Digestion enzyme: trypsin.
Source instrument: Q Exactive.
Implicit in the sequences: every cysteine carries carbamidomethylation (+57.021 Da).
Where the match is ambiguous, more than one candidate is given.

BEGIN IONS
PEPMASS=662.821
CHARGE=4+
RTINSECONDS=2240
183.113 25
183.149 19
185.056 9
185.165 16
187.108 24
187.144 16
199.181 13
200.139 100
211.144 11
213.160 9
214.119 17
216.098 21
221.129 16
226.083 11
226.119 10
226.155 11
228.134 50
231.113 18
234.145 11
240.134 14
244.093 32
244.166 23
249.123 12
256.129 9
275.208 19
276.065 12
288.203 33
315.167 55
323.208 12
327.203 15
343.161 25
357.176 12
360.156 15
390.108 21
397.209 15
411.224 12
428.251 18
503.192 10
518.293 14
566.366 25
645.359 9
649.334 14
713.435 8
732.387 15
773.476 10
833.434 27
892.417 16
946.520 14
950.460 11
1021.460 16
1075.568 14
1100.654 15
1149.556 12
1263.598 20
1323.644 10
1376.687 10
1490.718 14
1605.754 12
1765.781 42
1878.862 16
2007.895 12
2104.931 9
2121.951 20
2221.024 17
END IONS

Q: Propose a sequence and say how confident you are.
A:
1. SINIVNEICDNINKENEMNEKK (near certain, 99%)

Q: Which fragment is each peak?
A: 183.113 b2-18 | 275.208 y2 | 315.167 b3 | 327.203 internal-NIV | 343.161 internal-VNE | 357.176 internal-NEI | 390.108 internal-CDN | 411.224 b4-17 | 428.251 b4 | 503.192 internal-ICDN | 518.293 y4 | 649.334 y5 | 892.417 y7 | 1021.460 y8 | 1149.556 y9 | 1263.598 y10 | 1376.687 y11 | 1490.718 y12 | 1605.754 y13 | 1765.781 y14 | 1878.862 y15 | 2007.895 y16 | 2104.931 y17-17 | 2121.951 y17 | 2221.024 y18

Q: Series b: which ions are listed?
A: b3 and b4.

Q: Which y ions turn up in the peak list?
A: y2, y4, y5, y7, y8, y9, y10, y11, y12, y13, y14, y15, y16, y17 and y18.

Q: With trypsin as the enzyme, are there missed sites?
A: Yes: after K14 and K21 (2 in all).